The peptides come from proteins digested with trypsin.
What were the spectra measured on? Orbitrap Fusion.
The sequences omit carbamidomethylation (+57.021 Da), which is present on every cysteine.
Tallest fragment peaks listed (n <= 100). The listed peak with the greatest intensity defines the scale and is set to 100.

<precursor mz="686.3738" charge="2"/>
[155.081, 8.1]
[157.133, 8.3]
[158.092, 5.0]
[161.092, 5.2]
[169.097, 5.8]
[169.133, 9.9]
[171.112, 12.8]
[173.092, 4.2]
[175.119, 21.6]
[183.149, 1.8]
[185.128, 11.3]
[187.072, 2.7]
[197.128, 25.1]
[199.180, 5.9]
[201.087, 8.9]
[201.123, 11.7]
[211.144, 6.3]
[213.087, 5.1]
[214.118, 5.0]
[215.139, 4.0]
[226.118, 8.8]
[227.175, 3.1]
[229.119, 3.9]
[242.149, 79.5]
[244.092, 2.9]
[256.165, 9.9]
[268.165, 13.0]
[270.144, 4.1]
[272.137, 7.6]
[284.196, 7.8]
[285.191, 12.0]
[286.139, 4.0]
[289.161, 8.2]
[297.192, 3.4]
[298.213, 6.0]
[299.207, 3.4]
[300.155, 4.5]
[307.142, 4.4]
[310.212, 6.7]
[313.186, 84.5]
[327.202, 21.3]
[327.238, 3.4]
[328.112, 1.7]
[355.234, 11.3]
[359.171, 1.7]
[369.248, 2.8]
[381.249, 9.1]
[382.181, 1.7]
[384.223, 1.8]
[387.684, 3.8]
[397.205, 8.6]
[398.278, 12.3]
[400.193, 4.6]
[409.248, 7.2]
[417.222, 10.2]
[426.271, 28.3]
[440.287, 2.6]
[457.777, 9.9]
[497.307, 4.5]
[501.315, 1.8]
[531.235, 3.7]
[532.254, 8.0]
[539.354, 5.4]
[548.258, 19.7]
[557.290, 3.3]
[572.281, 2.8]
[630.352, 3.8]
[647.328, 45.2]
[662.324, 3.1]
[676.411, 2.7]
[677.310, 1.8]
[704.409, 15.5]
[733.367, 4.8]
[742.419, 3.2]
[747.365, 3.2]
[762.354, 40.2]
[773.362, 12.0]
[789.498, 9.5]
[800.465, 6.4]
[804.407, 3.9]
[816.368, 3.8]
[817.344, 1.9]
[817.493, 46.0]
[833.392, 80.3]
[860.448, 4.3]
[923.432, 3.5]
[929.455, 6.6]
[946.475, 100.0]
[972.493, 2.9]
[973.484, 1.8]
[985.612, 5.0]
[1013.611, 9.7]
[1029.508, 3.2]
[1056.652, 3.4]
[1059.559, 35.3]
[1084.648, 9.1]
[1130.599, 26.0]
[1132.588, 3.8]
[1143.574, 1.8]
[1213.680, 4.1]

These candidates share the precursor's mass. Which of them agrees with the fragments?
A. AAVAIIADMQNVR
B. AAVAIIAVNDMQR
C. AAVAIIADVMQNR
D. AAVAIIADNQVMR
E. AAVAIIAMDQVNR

AAVAIIADVMQNR, candidate C. b and y ions with a match: 11 for A, 10 for B, 14 for C, 11 for D and 11 for E.

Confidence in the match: 0.99
Annotation:
* 157.13 = AI-CO internal
* 158.09 = y1-NH3+
* 171.11 = AV internal
* 175.12 = y1+
* 185.13 = AI internal
* 187.07 = AD internal
* 199.18 = II-CO internal
* 227.18 = II internal
* 242.15 = b3+
* 272.14 = y2-NH3+
* 284.20 = VAI internal
* 285.19 = a4+
* 286.14 = ADV internal
* 289.16 = y2+
* 298.21 = AII internal
* 300.16 = IAD internal
* 313.19 = b4+
* 355.23 = AVAI internal
* 359.17 = VMQ internal
* 369.25 = AIIA internal
* 398.28 = a5+
* 400.19 = y3-NH3+
* 417.22 = y3+
* 426.27 = b5+
* 531.24 = y4-NH3+
* 539.35 = b6+
* 548.26 = y4+
* 557.29 = y10-NH3++
* 647.33 = y5+
* 762.35 = y6+
* 816.37 = y7-NH3+
* 833.39 = y7+
* 929.46 = y8-NH3+
* 946.48 = y8+
* 1059.56 = y9+
* 1130.60 = y10+